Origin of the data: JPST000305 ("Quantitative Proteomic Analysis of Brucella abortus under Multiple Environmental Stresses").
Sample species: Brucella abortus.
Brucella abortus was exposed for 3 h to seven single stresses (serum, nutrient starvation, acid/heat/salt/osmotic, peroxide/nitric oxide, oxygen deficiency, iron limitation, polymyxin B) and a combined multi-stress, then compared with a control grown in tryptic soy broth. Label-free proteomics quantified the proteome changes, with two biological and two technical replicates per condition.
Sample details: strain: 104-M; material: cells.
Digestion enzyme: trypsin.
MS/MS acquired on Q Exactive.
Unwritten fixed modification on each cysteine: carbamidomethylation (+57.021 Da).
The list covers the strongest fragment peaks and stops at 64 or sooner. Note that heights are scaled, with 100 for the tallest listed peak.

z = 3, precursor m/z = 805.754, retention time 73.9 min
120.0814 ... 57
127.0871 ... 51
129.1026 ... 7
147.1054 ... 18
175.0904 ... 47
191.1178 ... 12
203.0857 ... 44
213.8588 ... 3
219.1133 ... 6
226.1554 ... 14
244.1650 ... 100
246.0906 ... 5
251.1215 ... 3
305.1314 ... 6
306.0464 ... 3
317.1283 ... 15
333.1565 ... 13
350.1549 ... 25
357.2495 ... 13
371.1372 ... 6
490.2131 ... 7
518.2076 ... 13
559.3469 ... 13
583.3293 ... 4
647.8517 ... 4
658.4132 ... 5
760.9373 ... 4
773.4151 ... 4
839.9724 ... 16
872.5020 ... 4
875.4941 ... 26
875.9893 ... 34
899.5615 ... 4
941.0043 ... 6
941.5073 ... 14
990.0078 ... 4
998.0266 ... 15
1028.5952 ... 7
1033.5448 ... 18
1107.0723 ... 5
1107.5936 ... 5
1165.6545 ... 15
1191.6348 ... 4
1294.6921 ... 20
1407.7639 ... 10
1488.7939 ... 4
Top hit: AMFANMAASLIEHEQIVTTLPK
Probability: 99%
Mods: none | Elemental formula: C107H175N27O32S2 | Bond coverage: 16 of 21 | Protein match: Large ribosomal subunit protein bL17 (rplQ, Q57CT3) | Location: 19-40 | Species: Brucella abortus | Neutral mass: 2414.240 Da | Stretches of unproven order: A1-M2, A8-S9, Q15-I16, P21-K22
Assigned peaks: 120.08 is immonium F | 129.10 is y1-H2O | 175.09 is a2 | 191.12 is internal FA-CO | 203.09 is b2 | 219.11 is internal FA | 226.16 is y2-H2O | 244.17 is y2 | 246.09 is internal NM | 317.13 is internal ANM | 333.16 is internal FAN | 350.15 is b3 | 357.25 is y3 | 518.21 is b5-NH3 | 559.35 is y5 | 583.33 is y10(2+) | 647.85 is y11(2+) | 658.41 is y6 | 760.94 is y13(2+) | 839.97 is y15(2+) | 875.49 is y16(2+) | 875.99 is y16(2+) isotope | 899.56 is y8 | 941.00 is y17(2+) | 941.51 is y17(2+) isotope | 998.03 is y18(2+) | 1028.60 is y9 | 1033.54 is y19(2+) | 1107.07 is y20(2+) | 1165.65 is y10 | 1294.69 is y11 | 1407.76 is y12